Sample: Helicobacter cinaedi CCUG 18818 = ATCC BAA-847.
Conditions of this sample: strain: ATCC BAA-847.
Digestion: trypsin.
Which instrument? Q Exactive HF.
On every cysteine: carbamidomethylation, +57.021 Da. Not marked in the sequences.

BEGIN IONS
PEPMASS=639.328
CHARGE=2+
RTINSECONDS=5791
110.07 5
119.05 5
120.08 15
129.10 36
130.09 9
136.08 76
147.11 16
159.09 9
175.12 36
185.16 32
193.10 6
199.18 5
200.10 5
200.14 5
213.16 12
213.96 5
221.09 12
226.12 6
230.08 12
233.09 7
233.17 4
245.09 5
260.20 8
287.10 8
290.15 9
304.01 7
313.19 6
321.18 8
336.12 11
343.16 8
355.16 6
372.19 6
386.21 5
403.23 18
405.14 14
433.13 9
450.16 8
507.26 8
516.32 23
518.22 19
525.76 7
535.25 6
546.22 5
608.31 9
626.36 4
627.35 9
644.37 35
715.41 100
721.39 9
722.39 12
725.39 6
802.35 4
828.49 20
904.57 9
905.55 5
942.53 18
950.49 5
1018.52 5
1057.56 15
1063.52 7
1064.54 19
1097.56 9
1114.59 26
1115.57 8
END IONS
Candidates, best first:
- YGDNLAQILDR | confident
Matched intensity: 58%
Bonds covered: 10 of 10
Precursor neutral mass: 1276.641 Da
Stretches of unproven order: none
Fragment ions: 715.41 is y6, 136.08 is imm. Y, 175.12 is y1, 644.37 is y5, 1114.59 is y10, 516.32 is y4, 828.49 is y7, 403.23 is y3, 942.53 is y8, 1057.56 is y9, 221.09 is b2, 230.08 is int(DN), 336.12 is b3, 433.13 is b4-NH3, 627.35 is y5-NH3, 290.15 is y2, 1097.56 is y10-NH3, 343.16 is int(DNL), 450.16 is b4, 287.10 is int(GDN), 313.19 is int(LAQ), 193.10 is a2, 200.10 is int(AQ), 546.22 is b5-NH3, 386.21 is y3-NH3, 626.36 is y5-H2O
Likely co-fragmented peptide: IVNDILTWSSK (2+), giving 147.11 is y1, 213.16 is b2, 321.18 is y3, 507.26 is y4, 608.31 is y5, 721.39 is y6